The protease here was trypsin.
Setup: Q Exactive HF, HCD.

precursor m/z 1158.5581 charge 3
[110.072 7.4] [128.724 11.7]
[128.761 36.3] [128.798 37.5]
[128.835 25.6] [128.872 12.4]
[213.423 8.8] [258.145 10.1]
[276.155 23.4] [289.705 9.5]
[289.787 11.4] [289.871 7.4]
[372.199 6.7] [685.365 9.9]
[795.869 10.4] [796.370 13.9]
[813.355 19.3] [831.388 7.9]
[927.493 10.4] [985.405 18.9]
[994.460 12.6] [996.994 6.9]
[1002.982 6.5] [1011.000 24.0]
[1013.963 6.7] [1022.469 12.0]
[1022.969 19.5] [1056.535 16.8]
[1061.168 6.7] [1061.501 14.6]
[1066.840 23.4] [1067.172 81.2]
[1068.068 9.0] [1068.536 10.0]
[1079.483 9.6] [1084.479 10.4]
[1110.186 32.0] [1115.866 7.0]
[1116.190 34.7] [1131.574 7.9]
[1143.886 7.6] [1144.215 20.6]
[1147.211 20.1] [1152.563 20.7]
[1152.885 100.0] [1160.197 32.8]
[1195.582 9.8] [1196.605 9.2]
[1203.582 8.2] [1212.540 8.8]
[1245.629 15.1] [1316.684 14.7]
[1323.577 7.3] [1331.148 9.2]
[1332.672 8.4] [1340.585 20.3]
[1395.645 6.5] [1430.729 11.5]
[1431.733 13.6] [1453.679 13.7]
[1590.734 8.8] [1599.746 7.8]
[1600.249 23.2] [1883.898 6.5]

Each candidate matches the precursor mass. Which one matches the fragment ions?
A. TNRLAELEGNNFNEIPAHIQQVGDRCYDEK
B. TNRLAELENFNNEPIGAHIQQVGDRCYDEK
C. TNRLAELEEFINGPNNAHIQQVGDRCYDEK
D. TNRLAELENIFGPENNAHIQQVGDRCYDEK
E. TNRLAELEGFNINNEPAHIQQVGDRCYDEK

C, which is TNRLAELEEFINGPNNAHIQQVGDRCYDEK. Compare the matched b and y ions: 19 for A, 19 for B, 25 for C, 19 for D and 20 for E.

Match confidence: 99%
Assigned peaks: immonium H (110.072), y2-H2O (258.145), y2 (276.155), b3 (372.199), b6 (685.365), y13²⁺ (795.869), y13²⁺ iso1 (796.370), y6 (813.355), y14²⁺ (831.388), b8 (927.493), y8 (985.405), b18²⁺ (1011.000), y18-NH3²⁺ (1013.963), y18²⁺ (1022.469), y18²⁺ iso1 (1022.969), b9 (1056.535), y19²⁺ (1079.483), y9 (1084.479), b20²⁺ (1131.574), p-H2O³⁺ (1152.563), p-NH3³⁺ (1152.885), b21²⁺ (1195.582), b10 (1203.582), y10 (1212.540), b11 (1316.684), y11-NH3 (1323.577), b24²⁺ (1331.148), y11 (1340.585), b12 (1430.729), b12 iso1 (1431.733), y12 (1453.679), y13 (1590.734), b28²⁺ (1599.746), b28²⁺ iso1 (1600.249), b17 (1883.898)